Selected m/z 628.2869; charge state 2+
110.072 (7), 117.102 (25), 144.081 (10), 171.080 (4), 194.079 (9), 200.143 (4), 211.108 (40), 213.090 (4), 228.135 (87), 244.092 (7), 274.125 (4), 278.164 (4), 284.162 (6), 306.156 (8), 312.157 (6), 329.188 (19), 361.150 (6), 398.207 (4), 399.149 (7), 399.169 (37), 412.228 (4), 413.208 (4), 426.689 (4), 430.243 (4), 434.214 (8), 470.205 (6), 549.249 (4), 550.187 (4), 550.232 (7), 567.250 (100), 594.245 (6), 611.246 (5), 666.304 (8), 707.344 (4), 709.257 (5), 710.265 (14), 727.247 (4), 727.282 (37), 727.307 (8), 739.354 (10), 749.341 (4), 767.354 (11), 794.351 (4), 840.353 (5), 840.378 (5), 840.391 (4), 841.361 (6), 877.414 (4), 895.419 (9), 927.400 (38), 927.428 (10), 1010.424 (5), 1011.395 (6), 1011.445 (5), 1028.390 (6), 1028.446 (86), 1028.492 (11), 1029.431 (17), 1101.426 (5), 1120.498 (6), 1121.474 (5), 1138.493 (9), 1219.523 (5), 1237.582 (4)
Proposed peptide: VQTSLC[Carbamidomethyl]PAHQD
Probability correct: 0.99
Other possibilities: none
Modified residues: carbamidomethylation on C6
Formula: C51H82N16O19S
Bond coverage: 7 of 10
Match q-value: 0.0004
Observed mass: 1254.559 Da
Peptide ends: one end was not made by the enzyme
Order taken from the database: V1-Q2, H9-D11
Identified fragments: 567.250 y5+; 228.135 b2+; 1028.446 y9+; 211.108 b2-NH3+; 927.400 y8+; 399.169 y3+; 727.282 y6+; 329.188 b3+; 710.265 y6-NH3+; 1138.493 y10-H2O+; 306.156 internal PAH; 434.214 internal PAHQ; 244.092 y2-H2O+; 550.232 y5-NH3+; 110.072 imm(H); 312.157 b3-NH3+; 470.205 y4+; 840.378 y7+; 1010.424 y9-H2O+; 398.207 b4-H2O+; 200.143 a2+; 549.249 y5-H2O+; 840.391 b8-NH3+

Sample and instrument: Species listed for the study: Pan troglodytes and Pongo pygmaeus. The sample: material: seminal plasma. Digestion of the proteins employed trypsin. Mass spectrometer: Orbitrap Fusion.